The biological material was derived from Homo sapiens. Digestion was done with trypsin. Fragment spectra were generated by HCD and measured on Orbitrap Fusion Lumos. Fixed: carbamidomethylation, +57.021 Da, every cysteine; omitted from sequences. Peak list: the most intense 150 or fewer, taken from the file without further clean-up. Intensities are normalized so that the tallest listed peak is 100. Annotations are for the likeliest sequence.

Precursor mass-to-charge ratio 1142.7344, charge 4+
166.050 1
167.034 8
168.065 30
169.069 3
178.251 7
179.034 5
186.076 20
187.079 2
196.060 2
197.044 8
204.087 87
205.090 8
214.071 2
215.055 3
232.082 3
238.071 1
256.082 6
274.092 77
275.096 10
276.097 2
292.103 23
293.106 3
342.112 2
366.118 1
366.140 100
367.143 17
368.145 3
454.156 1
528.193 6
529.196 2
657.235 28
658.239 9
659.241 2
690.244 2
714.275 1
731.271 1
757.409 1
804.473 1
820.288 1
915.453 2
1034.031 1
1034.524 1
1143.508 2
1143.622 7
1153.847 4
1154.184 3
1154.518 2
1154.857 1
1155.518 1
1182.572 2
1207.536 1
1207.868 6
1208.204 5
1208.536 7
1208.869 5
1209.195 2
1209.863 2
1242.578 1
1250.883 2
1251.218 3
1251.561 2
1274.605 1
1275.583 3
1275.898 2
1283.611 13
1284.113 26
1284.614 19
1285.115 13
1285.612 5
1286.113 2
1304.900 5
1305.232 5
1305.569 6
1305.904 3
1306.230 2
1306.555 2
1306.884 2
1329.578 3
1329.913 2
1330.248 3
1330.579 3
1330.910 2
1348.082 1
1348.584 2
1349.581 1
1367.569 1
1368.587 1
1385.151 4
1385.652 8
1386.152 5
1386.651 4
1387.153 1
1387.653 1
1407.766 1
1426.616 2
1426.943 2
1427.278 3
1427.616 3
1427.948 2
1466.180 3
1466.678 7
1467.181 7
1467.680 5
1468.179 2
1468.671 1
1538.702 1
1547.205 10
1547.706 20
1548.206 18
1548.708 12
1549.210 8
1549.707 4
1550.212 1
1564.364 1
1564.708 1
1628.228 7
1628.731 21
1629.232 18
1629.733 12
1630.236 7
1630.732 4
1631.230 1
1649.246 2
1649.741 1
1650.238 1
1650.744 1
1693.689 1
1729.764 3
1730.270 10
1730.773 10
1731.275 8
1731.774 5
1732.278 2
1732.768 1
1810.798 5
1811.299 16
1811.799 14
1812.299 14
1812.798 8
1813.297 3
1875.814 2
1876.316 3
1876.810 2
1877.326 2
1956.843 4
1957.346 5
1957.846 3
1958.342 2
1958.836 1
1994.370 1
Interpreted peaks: no ion series assigned
ID: unassigned
Precursor neutral mass: 4566.908 Da